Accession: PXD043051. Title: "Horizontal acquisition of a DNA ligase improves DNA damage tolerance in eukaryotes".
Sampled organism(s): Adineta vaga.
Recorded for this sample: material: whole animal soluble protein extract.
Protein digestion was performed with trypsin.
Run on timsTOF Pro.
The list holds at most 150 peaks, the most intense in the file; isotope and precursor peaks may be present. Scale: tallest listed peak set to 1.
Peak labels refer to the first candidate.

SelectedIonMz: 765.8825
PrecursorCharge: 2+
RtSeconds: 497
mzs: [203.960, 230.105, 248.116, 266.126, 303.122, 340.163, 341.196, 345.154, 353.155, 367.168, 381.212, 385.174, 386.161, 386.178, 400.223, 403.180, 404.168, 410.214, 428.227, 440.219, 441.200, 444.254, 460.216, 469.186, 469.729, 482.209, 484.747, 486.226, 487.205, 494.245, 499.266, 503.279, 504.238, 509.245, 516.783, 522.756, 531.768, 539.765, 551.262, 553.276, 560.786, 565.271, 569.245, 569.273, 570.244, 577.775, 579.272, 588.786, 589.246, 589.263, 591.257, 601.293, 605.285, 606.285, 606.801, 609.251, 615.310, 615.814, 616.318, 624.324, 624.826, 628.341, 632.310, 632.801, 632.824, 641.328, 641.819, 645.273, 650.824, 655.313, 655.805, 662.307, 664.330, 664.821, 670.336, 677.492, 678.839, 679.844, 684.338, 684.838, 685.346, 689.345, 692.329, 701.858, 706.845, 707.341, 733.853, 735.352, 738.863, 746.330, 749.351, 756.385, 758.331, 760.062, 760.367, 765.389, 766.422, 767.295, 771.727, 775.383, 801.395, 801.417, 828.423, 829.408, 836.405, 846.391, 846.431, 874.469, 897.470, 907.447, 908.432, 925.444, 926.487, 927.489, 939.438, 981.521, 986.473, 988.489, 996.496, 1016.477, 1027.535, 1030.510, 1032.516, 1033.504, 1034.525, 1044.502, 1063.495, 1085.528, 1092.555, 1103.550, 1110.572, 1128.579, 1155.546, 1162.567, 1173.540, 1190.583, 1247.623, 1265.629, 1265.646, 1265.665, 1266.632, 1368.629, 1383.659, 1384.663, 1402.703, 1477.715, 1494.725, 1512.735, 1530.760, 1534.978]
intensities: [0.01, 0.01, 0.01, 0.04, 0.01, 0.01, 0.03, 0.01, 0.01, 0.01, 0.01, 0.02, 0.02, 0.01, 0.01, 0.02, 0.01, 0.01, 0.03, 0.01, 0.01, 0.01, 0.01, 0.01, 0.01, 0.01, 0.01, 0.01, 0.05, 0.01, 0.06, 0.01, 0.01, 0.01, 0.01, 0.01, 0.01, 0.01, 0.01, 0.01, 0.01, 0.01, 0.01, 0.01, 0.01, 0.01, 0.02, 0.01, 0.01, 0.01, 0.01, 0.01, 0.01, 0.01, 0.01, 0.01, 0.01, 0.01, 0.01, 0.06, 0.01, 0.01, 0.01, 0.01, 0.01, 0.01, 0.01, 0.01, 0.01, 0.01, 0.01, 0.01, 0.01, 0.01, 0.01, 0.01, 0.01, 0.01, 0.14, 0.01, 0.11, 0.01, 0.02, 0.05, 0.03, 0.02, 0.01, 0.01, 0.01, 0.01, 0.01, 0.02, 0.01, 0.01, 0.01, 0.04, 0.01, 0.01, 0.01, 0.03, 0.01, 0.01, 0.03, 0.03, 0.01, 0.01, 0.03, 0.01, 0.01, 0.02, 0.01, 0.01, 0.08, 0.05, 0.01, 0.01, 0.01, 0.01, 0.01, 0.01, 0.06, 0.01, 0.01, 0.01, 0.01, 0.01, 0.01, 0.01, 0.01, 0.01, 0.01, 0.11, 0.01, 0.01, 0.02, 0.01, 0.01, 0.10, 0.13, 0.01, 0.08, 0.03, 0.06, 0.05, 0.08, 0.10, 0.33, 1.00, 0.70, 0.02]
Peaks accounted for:
mz,ion
341.196,y3 +HGK
428.227,y4 +S
499.266,y5 +A
685.346,y6 +W
756.385,y7 +A
926.487,y9 +GL
1027.535,y10 +T
1128.579,y11 +T
1265.646,y12 +H
1402.703,y13 +H
701.858,y13^2+
266.126,b2 +QH
403.180,b3 +H
504.238,b4 +T
605.285,b5 +T
662.307,b6 +G
775.383,b7 +L
846.431,b8 +A
1032.516,b9 +W
1103.550,b10 +A
1190.583,b11 +S
664.330,b12^2+ +H
410.214,y4-H2O
1110.572,y11-H2O
1247.623,y12-H2O
624.324,y12-H2O^2+
248.116,b2-H2O
385.174,b3-H2O
386.161,b3-NH3
486.226,b4-H2O
487.205,b4-NH3
645.273,b6-NH3
828.423,b8-H2O
829.408,b8-NH3
1085.528,b10-H2O
1173.540,b11-NH3
655.313,b12-H2O^2+
655.805,b12-NH3^2+
1530.760,precursor
340.163,int HTT
624.826,y12-H2O^2+ 13C
927.489,y9 13C
Best match: QHHTTGLAWASHGK (prob. 99%)
Chemical formula: C67H99N23O19 | Calculated mass: 1529.7488 Da | Mass error: +1.1 ppm | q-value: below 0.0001 | Observed mass: 1529.750 Da | Stretches of unproven order: G13-K14